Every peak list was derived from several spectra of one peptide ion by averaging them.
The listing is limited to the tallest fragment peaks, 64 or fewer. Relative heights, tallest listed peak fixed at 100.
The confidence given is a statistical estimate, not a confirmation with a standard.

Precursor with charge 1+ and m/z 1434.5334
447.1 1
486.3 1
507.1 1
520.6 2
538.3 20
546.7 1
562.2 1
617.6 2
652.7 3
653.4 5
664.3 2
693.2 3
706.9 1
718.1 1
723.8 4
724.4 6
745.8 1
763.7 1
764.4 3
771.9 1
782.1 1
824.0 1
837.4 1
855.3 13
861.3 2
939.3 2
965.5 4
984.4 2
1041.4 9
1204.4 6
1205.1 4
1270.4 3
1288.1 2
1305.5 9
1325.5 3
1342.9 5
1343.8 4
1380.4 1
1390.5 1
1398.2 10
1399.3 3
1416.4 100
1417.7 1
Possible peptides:
* ETYGEMADC[+57.0215]C[+57.0215]AK (0.99)
Explained intensity: 67%; From protein: Albumin (ALB, P02768); Order taken from the database: G4-E5, M6-D8, C9-K12
Marked peaks:
447.1 1 ?
486.3 1 ?
507.1 1 ?
520.6 2 ?
538.3 20 y4
546.7 1 ?
562.2 1 ?
617.6 2 ?
652.7 3 ?
653.4 5 ?
664.3 2 ?
693.2 3 b6-H2O
706.9 1 ?
718.1 1 ?
723.8 4 ?
724.4 6 ?
745.8 1 ?
763.7 1 ?
764.4 3 b7-H2O
771.9 1 ?
782.1 1 ?
824.0 1 ?
837.4 1 ?
855.3 13 y7
861.3 2 ?
939.3 2 ?
965.5 4 ?
984.4 2 ?
1041.4 9 y9
1204.4 6 y10
1205.1 4 ?
1270.4 3 b11-H2O
1288.1 2 ?
1305.5 9 y11
1325.5 3 ?
1342.9 5 ?
1343.8 4 ?
1380.4 1 ?
1390.5 1 ?
1398.2 10 ?
1399.3 3 ?
1416.4 100 prec-H2O
1417.7 1 ?

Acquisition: The biological source of the sample is Homo sapiens. The peptide ions were fragmented by CID. Fragment m/z values are accurate only to about 0.5.